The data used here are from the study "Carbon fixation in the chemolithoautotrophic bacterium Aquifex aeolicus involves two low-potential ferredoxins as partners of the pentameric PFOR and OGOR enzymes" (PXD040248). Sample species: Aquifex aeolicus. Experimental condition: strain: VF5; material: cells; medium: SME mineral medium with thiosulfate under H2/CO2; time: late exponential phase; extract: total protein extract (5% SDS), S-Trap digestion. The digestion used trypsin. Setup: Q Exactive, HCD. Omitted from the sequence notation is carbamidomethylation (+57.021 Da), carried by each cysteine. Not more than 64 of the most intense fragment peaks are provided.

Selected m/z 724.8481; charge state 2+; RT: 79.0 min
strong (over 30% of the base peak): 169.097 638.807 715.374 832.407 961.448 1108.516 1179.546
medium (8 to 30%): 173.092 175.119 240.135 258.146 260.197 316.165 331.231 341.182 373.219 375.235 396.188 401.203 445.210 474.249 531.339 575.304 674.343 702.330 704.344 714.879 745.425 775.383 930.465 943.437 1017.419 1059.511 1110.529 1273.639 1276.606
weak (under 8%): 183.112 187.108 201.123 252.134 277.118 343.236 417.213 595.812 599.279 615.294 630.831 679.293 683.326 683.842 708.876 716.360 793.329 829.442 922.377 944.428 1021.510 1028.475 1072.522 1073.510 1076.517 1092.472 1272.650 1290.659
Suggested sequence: ATPAFEGAEEDAIK
P(correct): 0.99
Could also be: none found
Modifications: none
Monoisotopic mass: 1447.6831 Da
Cleavages seen: 10 of 13
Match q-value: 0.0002
Source protein: DNA-directed RNA polymerase subunit beta (rpoB, O67762)
Neutral mass: 1447.682 Da
What each peak is:
m/z 169.097: internal PA
m/z 173.092: b2
m/z 252.134: b3-H2O
m/z 260.197: y2
m/z 277.118: internal FE
m/z 316.165: internal PAF
m/z 331.231: y3
m/z 341.182: b4
m/z 417.213: internal TPAF
m/z 445.210: internal PAFE
m/z 575.304: y5
m/z 599.279: b6-H2O
m/z 638.807: y12^2
m/z 704.344: y6
m/z 775.383: y7
m/z 832.407: y8
m/z 943.437: y9-H2O
m/z 944.428: y9-NH3
m/z 961.448: y9
m/z 1108.516: y10
m/z 1179.546: y11
m/z 1276.606: y12